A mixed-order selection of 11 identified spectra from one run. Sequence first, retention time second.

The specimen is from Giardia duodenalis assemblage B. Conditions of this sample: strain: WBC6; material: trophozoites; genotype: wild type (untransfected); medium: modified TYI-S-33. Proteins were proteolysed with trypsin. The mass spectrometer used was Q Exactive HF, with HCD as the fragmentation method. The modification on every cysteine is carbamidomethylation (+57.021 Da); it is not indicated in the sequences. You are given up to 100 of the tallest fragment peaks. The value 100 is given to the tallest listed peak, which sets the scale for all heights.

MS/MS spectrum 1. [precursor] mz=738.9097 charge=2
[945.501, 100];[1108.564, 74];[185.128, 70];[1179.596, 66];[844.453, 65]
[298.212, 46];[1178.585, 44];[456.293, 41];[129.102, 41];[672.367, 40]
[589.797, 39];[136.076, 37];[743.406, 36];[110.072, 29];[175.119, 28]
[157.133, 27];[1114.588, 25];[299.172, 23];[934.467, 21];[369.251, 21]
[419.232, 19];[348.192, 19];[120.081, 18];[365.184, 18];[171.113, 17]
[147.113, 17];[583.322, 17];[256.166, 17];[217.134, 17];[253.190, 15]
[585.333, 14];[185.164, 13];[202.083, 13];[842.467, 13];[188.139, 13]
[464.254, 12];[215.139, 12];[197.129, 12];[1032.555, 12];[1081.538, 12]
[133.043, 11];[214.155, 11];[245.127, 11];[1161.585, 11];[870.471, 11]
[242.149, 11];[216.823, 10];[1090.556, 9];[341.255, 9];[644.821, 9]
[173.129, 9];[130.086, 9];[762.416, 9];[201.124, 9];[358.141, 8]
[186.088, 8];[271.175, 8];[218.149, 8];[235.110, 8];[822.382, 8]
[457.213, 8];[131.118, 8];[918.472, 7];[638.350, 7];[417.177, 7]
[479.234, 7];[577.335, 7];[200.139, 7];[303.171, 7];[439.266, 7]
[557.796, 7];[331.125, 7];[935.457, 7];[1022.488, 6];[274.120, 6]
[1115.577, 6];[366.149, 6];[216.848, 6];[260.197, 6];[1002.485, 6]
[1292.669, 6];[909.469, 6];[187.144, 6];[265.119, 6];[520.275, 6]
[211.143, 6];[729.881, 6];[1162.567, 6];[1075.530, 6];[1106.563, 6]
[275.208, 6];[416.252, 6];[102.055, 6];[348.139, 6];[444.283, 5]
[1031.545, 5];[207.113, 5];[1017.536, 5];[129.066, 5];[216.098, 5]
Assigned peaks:
175.119  y1
456.293  y4
585.333  y5
672.367  y6
743.406  y7
844.453  y8
945.501  y9
1108.564  y10
1179.596  y11
185.128  b2
298.212  b3
369.251  b4
439.266  y4-NH3
1090.556  y10-H2O
1161.585  y11-H2O
1162.567  y11-NH3
157.133  a2
341.255  a4
211.143  internal PL
256.166  internal AIA
265.119  internal YT
348.192  internal IAY
419.232  internal AIAY
102.055  Imm-E
136.076  Imm-Y
Leading candidate: LAIAYTTASEPLAR
Reliability: 99%
Recorded at 36.1 min

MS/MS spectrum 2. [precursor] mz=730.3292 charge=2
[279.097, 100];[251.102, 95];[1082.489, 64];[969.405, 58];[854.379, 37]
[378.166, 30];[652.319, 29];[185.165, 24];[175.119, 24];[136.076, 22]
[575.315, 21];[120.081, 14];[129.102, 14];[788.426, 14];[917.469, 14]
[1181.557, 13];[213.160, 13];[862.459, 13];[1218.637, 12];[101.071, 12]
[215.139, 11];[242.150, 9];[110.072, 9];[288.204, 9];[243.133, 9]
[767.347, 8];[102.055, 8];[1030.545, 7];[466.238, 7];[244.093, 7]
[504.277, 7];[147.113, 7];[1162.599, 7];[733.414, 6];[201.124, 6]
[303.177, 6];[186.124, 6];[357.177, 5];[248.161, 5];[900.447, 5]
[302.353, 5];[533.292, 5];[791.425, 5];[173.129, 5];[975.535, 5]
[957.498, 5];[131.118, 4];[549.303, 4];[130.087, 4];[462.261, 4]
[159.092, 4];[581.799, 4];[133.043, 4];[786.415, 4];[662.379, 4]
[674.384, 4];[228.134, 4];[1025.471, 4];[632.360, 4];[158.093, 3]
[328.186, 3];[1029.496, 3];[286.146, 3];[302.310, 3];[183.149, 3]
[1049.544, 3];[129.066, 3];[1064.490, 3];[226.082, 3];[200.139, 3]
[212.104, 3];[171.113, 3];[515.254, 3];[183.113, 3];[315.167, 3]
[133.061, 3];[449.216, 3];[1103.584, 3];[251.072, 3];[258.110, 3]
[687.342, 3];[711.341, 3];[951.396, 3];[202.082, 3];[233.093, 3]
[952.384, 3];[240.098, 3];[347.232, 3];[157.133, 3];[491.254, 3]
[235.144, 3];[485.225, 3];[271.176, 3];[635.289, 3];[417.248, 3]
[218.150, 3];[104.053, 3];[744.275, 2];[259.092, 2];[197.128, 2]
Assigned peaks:
175.119  y1
303.177  y2
466.238  y3
652.319  y4
767.347  y5
854.379  y6
969.405  y7
1082.489  y8
1181.557  y9
279.097  b2
378.166  b3
491.254  b4
158.093  y1-NH3
449.216  y3-NH3
635.289  y4-NH3
951.396  y7-H2O
952.384  y7-NH3
251.102  a2
185.165  internal VL-CO
213.160  internal VL
328.186  internal VLD
101.071  Imm-Q
136.076  Imm-Y
159.092  Imm-W
Leading candidate: DYVLDSDWYQR
Reliability: 99%
Recorded at 40.2 min

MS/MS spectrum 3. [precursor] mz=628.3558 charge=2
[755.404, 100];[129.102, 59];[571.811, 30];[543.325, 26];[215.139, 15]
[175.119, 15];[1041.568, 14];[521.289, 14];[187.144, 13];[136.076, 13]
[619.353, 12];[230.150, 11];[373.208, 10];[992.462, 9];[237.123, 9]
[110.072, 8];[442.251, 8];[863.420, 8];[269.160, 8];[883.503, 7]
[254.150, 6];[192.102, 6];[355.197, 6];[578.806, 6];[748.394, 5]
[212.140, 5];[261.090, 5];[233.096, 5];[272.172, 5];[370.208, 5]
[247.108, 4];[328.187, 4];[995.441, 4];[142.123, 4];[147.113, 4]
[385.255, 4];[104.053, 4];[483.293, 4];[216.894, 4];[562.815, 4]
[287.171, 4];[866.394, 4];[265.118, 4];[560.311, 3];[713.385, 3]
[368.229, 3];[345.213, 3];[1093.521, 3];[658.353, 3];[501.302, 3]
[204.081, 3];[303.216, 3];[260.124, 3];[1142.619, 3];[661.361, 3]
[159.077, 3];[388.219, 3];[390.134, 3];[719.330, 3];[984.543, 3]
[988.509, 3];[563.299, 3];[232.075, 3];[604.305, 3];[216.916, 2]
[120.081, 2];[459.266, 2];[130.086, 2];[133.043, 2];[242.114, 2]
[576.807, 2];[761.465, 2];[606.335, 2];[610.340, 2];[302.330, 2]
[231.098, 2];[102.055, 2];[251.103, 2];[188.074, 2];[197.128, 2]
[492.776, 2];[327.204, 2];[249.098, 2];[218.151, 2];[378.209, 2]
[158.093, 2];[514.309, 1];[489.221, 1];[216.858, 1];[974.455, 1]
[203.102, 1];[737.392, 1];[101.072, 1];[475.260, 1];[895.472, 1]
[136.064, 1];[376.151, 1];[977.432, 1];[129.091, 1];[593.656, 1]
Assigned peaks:
175.119  y1
385.255  y3
543.325  y5
658.353  y6
755.404  y7
378.209  y7++
883.503  y8
442.251  y8++
984.543  y9
492.776  y9++
1041.568  y10
521.289  y10++
1142.619  y11
571.811  y11++
215.139  b2
373.208  b4
501.302  b5
713.385  b7
158.093  y1-NH3
368.229  y3-NH3
737.392  y7-H2O
563.299  y11-NH3++
197.128  b2-H2O
254.150  b3-H2O
355.197  b4-H2O
483.293  b5-H2O
187.144  a2
345.213  a4
619.353  precursor-H2O++
159.077  internal TG
212.140  internal TK-H2O
230.150  internal TK
242.114  internal TGT-H2O
260.124  internal TGT
269.160  internal GTK-H2O
287.171  internal GTK
327.204  internal TKP
388.219  internal TGTK
Leading candidate: ITGTKPDGTPIR
Reliability: 99%
Recorded at 16.4 min

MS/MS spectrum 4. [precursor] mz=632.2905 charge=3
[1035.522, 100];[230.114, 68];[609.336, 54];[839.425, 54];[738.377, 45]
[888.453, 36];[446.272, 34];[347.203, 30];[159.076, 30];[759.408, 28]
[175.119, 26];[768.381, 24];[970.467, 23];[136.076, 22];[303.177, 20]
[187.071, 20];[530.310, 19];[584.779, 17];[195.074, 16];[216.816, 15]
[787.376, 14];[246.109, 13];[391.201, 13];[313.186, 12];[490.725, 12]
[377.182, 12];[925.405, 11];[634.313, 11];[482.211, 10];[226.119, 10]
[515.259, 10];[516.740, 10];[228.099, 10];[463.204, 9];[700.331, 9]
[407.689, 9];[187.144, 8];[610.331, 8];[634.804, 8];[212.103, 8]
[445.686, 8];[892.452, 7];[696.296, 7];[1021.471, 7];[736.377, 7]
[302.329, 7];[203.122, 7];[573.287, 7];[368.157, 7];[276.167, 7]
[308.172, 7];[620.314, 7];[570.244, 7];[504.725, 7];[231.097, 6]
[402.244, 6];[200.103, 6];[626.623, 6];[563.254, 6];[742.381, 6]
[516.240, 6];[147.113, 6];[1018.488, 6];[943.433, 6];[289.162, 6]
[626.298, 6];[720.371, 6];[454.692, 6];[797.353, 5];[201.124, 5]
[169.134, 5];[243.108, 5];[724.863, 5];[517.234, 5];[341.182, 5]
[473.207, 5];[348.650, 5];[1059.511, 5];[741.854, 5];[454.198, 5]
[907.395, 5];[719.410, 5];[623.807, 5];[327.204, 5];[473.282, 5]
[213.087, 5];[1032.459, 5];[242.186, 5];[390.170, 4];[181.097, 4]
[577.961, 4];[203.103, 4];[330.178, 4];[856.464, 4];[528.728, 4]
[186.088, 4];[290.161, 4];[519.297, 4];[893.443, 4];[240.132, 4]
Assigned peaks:
175.119  y1
276.167  y2
347.203  y3
446.272  y4
609.336  y5
738.377  y6
839.425  y7
970.467  y8
187.071  b2
696.296  b6
348.650  b6++
925.405  b8
463.204  b8++
528.728  b9++
330.178  y3-NH3
720.371  y6-H2O
563.254  b5-H2O
390.170  b7-H2O++
907.395  b8-H2O
454.198  b8-H2O++
454.692  b8-NH3++
570.244  b10-H2O++
159.076  a2
626.623  precursor-NH3+++
136.076  Imm-Y
Leading candidate: DAEKHDTQMTEYVATR
Reliability: 99%
Probable second peptide in the scan: TQFEQTGALNR (2+, m/z 632.82): b2 230.114, y2 289.162, b3 377.182, y3 402.244, y4 473.282, y7 759.408, y8 888.453, y9 1035.522
Recorded at 21.8 min

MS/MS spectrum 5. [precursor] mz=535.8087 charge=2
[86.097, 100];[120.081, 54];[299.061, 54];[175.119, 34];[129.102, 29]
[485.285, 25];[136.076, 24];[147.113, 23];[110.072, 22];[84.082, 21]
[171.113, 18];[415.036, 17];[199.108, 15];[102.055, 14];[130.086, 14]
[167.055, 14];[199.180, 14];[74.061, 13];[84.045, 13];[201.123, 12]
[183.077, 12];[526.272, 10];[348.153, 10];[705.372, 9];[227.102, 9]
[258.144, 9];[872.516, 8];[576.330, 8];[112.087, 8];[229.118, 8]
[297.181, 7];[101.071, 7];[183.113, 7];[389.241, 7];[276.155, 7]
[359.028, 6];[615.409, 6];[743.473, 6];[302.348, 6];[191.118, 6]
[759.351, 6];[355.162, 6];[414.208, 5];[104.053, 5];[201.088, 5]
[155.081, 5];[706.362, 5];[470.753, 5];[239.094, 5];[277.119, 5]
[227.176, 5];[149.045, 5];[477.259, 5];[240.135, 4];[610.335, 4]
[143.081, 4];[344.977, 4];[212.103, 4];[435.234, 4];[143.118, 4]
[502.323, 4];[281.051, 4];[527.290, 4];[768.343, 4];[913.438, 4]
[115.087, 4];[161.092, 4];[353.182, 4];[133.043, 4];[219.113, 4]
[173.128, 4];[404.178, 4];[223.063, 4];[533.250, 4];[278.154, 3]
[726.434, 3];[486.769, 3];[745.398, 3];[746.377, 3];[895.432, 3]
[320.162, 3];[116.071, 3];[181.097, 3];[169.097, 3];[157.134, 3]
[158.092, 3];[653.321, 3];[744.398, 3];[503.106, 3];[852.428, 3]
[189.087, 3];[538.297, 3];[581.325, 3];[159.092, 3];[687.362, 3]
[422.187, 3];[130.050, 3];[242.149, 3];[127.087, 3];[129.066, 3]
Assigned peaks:
147.113  y1
276.155  y2
389.241  y3
502.323  y4
615.409  y5
743.473  y6
872.516  y7
485.285  y8++
199.108  b2
129.102  y1-H2O
130.086  y1-NH3
258.144  y2-H2O
726.434  y6-NH3
181.097  b2-H2O
74.061  a1
171.113  a2
527.290  precursor-NH3++
355.162  internal PEQ
84.045  Imm-E-H2O
84.082  Imm-K-NH3
86.097  Imm-L/I
101.071  Imm-Q
102.055  Imm-E
Leading candidate: TPEQLLIEK
Reliability: 99%
Recorded at 30.2 min

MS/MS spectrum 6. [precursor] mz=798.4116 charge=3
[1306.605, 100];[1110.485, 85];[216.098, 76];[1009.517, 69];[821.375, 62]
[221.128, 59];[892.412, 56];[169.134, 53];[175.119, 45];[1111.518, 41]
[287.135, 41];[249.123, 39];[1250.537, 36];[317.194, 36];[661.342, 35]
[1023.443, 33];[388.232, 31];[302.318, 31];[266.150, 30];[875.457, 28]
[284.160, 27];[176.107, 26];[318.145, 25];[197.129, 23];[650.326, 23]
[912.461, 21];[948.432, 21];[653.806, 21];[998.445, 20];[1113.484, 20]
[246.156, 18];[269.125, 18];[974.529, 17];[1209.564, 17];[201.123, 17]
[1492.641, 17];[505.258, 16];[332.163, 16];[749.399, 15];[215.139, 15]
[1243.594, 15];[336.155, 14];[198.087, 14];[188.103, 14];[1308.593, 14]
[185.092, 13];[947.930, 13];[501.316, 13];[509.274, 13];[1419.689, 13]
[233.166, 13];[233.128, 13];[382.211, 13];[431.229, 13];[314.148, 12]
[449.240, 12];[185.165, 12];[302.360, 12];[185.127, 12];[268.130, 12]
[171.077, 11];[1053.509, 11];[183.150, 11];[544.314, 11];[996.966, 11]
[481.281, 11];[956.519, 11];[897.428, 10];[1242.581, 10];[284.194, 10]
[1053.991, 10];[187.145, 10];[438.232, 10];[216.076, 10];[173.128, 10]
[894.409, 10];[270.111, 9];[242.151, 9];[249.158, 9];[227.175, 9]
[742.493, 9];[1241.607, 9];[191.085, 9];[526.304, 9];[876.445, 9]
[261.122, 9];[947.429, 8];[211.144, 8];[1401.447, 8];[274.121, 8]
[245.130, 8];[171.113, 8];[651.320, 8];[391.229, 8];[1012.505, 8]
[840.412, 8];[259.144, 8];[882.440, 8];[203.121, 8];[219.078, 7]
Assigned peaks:
175.119  y1
246.156  y2
317.194  y3
388.232  y4
501.316  y5
661.342  y6
821.375  y7
892.412  y8
1023.443  y9
1110.485  y10
1209.564  y11
1306.605  y12
653.806  y12++
1419.689  y13
249.123  b2
336.155  b3
449.240  b4
875.457  b9
974.529  b10
318.145  b3-H2O
431.229  b4-H2O
544.314  b5-H2O
956.519  b10-H2O
221.128  a2
242.151  internal LGA
266.150  internal PVS-H2O
284.160  internal PVS
314.148  internal GANA
Leading candidate: TFSILGANAVLPVSMACCLAAAR
Reliability: 99%
Recorded at 61.9 min

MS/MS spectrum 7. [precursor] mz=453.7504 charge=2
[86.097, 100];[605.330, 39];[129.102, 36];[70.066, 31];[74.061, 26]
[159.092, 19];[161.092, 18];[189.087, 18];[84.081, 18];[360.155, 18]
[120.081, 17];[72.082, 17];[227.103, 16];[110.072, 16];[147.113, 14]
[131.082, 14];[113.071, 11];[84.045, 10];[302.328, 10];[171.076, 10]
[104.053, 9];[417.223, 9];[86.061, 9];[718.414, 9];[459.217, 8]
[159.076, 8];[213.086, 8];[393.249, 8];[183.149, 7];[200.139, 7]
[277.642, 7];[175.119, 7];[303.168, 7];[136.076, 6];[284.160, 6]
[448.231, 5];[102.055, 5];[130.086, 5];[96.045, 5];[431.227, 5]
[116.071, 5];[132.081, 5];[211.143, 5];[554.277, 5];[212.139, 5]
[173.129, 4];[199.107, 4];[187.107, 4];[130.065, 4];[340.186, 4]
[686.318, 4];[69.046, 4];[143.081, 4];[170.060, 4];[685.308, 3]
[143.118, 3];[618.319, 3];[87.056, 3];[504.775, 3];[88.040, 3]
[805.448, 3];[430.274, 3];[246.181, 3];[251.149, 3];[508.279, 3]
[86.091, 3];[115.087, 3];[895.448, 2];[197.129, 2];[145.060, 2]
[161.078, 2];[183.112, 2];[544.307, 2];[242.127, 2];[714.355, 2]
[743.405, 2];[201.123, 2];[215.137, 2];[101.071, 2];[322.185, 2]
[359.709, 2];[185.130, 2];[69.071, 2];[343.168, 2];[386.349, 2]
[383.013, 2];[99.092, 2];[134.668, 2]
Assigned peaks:
147.113  y1
246.181  y2
393.249  y3
508.279  y4
605.330  y5
303.168  y5++
718.414  y6
359.709  y6++
805.448  y7
189.087  b2
129.102  y1-H2O
130.086  y1-NH3
171.076  b2-H2O
284.160  b3-H2O
74.061  a1
161.092  a2
173.129  internal SL-CO
183.112  internal SL-H2O
183.149  internal LP-CO
201.123  internal SL
211.143  internal LP
213.086  internal PD
360.155  internal PDF
70.066  Imm-P
72.082  Imm-V
84.081  Imm-K-NH3
86.097  Imm-L/I
88.040  Imm-D
120.081  Imm-F
Leading candidate: TSLPDFVK
Reliability: 99%
Recorded at 33.6 min

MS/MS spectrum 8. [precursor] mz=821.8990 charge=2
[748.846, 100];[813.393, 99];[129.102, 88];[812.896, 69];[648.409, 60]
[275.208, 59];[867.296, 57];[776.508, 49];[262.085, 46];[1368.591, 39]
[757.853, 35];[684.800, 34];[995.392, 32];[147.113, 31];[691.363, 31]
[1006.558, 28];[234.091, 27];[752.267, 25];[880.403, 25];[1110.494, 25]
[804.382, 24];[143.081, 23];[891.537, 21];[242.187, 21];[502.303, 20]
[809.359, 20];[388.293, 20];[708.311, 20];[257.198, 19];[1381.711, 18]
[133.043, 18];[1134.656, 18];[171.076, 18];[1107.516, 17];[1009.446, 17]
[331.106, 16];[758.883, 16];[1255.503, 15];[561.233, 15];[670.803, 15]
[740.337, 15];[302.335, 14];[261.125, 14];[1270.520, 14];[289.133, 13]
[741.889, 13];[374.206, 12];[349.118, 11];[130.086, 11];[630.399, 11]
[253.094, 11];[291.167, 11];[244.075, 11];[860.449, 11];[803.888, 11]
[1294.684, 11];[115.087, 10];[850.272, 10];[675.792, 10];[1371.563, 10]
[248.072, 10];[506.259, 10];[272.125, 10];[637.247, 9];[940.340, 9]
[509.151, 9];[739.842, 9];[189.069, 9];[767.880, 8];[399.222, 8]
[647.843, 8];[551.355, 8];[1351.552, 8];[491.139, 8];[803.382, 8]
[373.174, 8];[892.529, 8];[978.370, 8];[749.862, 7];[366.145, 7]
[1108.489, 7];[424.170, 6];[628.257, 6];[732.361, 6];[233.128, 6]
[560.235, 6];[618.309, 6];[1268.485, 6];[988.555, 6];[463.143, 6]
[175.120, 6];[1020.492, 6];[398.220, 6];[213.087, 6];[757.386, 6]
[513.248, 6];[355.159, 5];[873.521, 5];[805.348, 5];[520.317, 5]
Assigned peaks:
147.113  y1
275.208  y2
388.293  y3
551.355  y4
648.409  y5
776.508  y6
891.537  y7
1006.558  y8
1134.656  y9
1294.684  y10
647.843  y10++
1381.711  y11
691.363  y11++
741.889  y12++
262.085  b2
349.118  b3
509.151  b4
637.247  b5
752.267  b6
867.296  b7
995.392  b8
1255.503  b10
628.257  b10++
1368.591  b11
684.800  b11++
748.846  b12++
129.102  y1-H2O
130.086  y1-NH3
257.198  y2-H2O
873.521  y7-H2O
988.555  y8-H2O
244.075  b2-H2O
331.106  b3-H2O
491.139  b4-H2O
850.272  b7-NH3
978.370  b8-NH3
1351.552  b11-NH3
675.792  b11-H2O++
739.842  b12-H2O++
740.337  b12-NH3++
133.043  a1
234.091  a2
812.896  precursor-H2O++
813.393  precursor-NH3++
233.128  internal PY-CO
242.187  internal LK
248.072  internal SC
261.125  internal PY
289.133  internal CK
374.206  internal PYL
502.303  internal KPYL
Leading candidate: CTSCKDDKPYLKK
Reliability: 99%
Recorded at 12.1 min

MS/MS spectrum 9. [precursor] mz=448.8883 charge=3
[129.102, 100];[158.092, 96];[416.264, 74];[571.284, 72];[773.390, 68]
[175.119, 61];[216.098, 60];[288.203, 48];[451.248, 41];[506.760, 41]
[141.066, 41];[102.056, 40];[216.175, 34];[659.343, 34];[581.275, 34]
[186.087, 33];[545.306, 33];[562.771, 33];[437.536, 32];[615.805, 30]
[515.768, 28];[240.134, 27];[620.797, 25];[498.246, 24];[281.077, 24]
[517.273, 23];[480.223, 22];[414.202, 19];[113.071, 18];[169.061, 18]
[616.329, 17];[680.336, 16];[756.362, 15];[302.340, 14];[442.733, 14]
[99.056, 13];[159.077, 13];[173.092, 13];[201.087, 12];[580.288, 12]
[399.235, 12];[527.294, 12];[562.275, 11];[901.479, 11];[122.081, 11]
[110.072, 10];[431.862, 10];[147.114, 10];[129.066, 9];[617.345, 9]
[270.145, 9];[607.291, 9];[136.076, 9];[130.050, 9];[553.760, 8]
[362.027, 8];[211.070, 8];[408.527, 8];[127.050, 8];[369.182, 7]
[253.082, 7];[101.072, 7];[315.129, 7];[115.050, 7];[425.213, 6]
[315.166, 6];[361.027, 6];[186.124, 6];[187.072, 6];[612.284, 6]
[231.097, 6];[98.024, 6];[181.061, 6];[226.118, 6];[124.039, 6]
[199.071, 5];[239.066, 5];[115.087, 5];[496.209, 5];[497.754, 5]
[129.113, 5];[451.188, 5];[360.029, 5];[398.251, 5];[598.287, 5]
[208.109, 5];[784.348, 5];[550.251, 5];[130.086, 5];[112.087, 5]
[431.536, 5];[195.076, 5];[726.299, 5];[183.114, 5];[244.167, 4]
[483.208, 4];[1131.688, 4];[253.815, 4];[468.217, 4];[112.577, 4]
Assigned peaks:
175.119  y1
288.203  y2
416.264  y3
545.306  y4
659.343  y5
773.390  y6
901.479  y7
451.248  y7++
515.768  y8++
580.288  y9++
615.805  y10++
186.087  b2
315.129  b3
398.251  y3-H2O
399.235  y3-NH3
527.294  y4-H2O
756.362  y6-NH3
442.733  y7-NH3++
506.760  y8-H2O++
571.284  y9-H2O++
607.291  y10-NH3++
169.061  b2-NH3
158.092  a2
173.092  internal AE-CO
201.087  internal AE
101.072  Imm-Q
102.056  Imm-E
112.087  Imm-R-NH3
129.113  Imm-R
Leading candidate: NAEEKNNEQLR
Reliability: 99%
Probable second peptide in the scan: TNVTAM[Oxidation]SR (2+, m/z 448.22): b2 216.098, b3 315.166, y4 480.223, y5 581.275, y6 680.336
Recorded at 12.0 min

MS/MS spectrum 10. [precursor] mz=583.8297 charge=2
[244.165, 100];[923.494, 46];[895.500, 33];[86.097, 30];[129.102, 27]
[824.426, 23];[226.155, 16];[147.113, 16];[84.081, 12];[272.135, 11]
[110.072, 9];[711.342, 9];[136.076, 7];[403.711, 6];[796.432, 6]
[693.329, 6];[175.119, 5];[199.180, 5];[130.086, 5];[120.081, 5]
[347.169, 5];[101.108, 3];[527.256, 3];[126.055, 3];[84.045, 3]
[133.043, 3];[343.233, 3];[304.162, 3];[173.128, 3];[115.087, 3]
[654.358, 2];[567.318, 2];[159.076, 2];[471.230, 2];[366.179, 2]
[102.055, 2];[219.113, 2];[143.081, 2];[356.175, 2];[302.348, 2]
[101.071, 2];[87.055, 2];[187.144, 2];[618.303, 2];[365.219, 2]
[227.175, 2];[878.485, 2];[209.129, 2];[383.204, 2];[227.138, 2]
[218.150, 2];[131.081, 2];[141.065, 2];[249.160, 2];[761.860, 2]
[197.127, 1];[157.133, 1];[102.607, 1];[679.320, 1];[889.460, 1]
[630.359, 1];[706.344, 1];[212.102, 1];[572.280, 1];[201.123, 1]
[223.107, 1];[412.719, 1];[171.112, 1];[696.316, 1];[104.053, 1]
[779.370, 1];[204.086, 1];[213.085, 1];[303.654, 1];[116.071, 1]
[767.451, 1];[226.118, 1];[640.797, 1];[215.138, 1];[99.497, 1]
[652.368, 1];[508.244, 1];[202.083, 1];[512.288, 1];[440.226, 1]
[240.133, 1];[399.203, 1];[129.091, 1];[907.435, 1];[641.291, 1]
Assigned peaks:
147.113  y1
244.165  y2
343.233  y3
272.135  b2
440.226  b4
527.256  b5
711.342  b7
356.175  b7++
824.426  b8
412.719  b8++
923.494  b9
129.102  y1-H2O
130.086  y1-NH3
226.155  y2-H2O
227.138  y2-NH3
303.654  b6-H2O++
693.329  b7-H2O
347.169  b7-H2O++
403.711  b8-H2O++
796.432  a8
895.500  a9
131.081  internal AS-CO
141.065  internal AS-H2O
159.076  internal AS
173.128  internal SL-CO
197.127  internal VP
201.123  internal SL
213.085  internal DP
84.081  Imm-K-NH3
86.097  Imm-L/I
101.108  Imm-K
Leading candidate: RDPASPSLVPK
Reliability: 99%
Recorded at 20.6 min

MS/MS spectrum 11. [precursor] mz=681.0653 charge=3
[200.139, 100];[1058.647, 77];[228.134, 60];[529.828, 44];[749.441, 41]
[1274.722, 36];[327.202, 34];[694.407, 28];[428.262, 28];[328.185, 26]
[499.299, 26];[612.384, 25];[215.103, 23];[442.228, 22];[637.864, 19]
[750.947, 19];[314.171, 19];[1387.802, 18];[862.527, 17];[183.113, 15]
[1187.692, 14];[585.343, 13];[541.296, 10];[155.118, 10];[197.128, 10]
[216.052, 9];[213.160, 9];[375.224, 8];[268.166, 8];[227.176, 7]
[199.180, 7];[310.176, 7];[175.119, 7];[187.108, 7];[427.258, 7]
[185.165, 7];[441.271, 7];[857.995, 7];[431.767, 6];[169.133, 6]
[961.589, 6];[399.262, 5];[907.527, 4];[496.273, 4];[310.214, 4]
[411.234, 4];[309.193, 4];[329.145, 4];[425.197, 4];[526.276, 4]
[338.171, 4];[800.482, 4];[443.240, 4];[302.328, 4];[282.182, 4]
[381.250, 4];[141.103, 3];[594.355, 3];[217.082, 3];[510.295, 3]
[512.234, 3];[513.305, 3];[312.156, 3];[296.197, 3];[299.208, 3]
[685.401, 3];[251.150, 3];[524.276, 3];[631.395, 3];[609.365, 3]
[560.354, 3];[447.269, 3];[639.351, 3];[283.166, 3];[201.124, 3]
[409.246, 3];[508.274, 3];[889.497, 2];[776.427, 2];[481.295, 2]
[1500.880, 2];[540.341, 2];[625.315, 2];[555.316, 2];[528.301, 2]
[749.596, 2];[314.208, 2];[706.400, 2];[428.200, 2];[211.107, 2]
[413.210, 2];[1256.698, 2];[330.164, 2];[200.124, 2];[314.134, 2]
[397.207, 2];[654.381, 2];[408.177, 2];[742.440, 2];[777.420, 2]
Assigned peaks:
175.119  y1
428.262  y4
499.299  y5
612.384  y6
749.441  y7
375.224  y7++
862.527  y8
431.767  y8++
961.589  y9
1058.647  y10
529.828  y10++
1187.692  y11
1274.722  y12
637.864  y12++
1387.802  y13
694.407  y13++
1500.880  y14
750.947  y14++
800.482  y15++
857.995  y16++
907.527  y17++
228.134  b2
327.202  b3
442.228  b4
541.296  b5
654.381  b6
411.234  y4-NH3
585.343  y11-H2O++
685.401  y13-H2O++
742.440  y14-NH3++
211.107  b2-NH3
309.193  b3-H2O
310.176  b3-NH3
524.276  b5-NH3
706.400  b13-H2O++
200.139  a2
299.208  a3
513.305  a5
169.133  internal PV-CO
183.113  internal LS-H2O
185.165  internal LV-CO
187.108  internal VD-CO
197.128  internal PV
199.180  internal IL-CO
201.124  internal LS
213.160  internal LV
215.103  internal VD
217.082  internal SE
227.176  internal IL
251.150  internal IH
282.182  internal LAP
296.197  internal ILS-H2O
310.214  internal PVI
312.156  internal LSE-H2O
314.134  internal SEP
314.171  internal VDV
314.208  internal ILS
328.185  internal LVD
330.164  internal LSE
427.258  internal LVDV
441.271  internal DVIL
447.269  internal PVIH
560.354  internal PVIHL
631.395  internal PVIHLA
Leading candidate: NLVDVILSEPVIHLAPGVR
Reliability: 99%
Recorded at 60.7 min